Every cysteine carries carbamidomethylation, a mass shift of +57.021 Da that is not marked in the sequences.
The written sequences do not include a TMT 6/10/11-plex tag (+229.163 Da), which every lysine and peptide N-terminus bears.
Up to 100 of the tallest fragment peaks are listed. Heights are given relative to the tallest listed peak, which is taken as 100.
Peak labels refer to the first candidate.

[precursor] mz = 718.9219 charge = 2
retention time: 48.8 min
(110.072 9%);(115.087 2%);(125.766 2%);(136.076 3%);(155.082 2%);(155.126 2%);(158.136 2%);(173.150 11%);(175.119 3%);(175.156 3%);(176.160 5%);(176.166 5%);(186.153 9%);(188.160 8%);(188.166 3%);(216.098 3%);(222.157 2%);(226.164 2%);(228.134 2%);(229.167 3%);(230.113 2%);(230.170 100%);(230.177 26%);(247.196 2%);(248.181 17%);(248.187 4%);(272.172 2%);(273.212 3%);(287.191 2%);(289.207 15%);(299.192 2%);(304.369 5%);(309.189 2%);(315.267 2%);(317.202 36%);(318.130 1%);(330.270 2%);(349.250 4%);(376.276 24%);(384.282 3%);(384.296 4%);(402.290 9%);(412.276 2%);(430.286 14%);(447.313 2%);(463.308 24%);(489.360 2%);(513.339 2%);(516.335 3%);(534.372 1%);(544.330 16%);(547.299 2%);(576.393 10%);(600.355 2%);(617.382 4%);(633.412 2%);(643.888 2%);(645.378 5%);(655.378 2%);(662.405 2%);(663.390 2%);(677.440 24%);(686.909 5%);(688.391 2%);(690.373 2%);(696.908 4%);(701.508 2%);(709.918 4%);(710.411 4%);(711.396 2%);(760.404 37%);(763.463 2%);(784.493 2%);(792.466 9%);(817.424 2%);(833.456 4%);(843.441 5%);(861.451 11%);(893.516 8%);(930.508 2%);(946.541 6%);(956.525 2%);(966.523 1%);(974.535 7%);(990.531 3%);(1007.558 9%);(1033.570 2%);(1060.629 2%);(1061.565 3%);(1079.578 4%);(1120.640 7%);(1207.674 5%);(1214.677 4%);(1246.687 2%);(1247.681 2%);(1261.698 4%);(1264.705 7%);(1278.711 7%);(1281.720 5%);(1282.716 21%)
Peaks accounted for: internal NT 216.098; internal IN 228.134; cleaved tag 230.170; a1 289.207; b1 317.202; internal TDT 318.130; y1 376.276; a2 402.290; b2-H2O 412.276; b2 430.286; y2 463.308; a3 516.335; b3 544.330; y3 576.393; a4 617.382; b4 645.378; y4 677.440; prec-H2O^2+ 709.918; prec-NH3^2+ 710.411; b5 760.404; y5 792.466; a6 833.456; b6-H2O 843.441; b6 861.451; y6 893.516; a7 946.541; b7-H2O 956.525; b7 974.535; y7-NH3 990.531; y7 1007.558; a8 1033.570; b8 1061.565; y8 1120.640
Sequence: SINTDTLSK, high
Modified residues: only the fixed ones
Calculated monoisotopic mass: 1435.8288 Da
Mass error: +0.3 ppm
Bonds covered: 8 of 8
Species: Homo sapiens
Stretches of unproven order: none

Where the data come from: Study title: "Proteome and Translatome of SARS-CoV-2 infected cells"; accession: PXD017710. The specimen is from Homo sapiens. Conditions of this sample: run type: fraction series; material: cells; fraction: 5. enzyme=trypsin. The peptide ions were fragmented by HCD; the mass spectrometer was Q Exactive HF.